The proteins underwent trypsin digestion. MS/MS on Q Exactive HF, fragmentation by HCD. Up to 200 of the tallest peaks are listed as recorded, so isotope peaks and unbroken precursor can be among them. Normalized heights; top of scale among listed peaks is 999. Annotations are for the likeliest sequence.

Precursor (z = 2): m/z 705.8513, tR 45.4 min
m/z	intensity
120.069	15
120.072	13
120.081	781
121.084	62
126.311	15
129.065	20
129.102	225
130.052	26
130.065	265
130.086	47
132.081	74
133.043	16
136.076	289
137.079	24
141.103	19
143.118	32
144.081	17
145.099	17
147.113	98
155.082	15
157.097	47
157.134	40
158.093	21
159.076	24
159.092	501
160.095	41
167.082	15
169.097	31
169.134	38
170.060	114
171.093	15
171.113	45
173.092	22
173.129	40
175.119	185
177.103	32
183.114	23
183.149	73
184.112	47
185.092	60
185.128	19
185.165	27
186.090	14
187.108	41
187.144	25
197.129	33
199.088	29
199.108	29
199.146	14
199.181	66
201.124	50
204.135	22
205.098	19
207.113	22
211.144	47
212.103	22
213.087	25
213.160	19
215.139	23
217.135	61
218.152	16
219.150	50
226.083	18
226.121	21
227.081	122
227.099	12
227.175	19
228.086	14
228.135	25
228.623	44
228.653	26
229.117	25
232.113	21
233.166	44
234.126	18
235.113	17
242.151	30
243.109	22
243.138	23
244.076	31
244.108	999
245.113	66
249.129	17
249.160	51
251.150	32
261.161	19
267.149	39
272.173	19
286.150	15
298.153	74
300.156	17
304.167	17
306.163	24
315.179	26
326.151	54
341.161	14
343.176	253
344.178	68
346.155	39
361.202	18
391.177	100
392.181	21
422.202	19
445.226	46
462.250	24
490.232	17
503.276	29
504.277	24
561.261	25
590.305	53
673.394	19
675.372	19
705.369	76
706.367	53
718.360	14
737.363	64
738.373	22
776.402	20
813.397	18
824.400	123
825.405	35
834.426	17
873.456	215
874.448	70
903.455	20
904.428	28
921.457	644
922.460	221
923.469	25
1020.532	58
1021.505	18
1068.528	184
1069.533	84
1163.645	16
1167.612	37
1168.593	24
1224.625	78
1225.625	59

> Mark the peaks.
175.119 [y1+ +R], 361.202 [y2+ +W], 503.276 [y4+ +AA], 590.305 [y5+ +S], 737.363 [y6+ +F], 824.400 [y7+ +S], 921.457 [y8+ +P], 1068.528 [y9+ +F], 1167.612 [y10+ +V], 1224.625 [y11+ +G], 244.108 [b2+ +WG], 343.176 [b3+ +V], 158.093 [y1-NH3+], 903.455 [y8-H2O+], 904.428 [y8-NH3+], 315.179 [a3+], 129.102 [internal-GV-CO], 157.097 [internal-GV], 159.076 [internal-SA], 167.082 [internal-PS-H2O], 185.092 [internal-PS], 304.167 [internal-GVF], 490.232 [internal-PSFSA], 120.081 [imm(F)], 159.092 [imm(W)], 121.084 [imm(F) M+1], 160.095 [imm(W) M+1], 245.113 [b2+ M+1], 344.178 [b3+ M+1], 738.373 [y6+ M+1], 825.405 [y7+ M+1], 922.460 [y8+ M+1], 923.469 [y8+ M+2], 1069.533 [y9+ M+1], 1225.625 [y11+ M+1]

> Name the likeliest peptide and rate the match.
WGVFPSFSAAWR, probability 99%

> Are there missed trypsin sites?
Missed sites: 0.

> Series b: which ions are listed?
b2 and b3.

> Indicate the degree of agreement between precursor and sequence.
A theoretical m/z of 705.8513 puts the error at 0.0 ppm.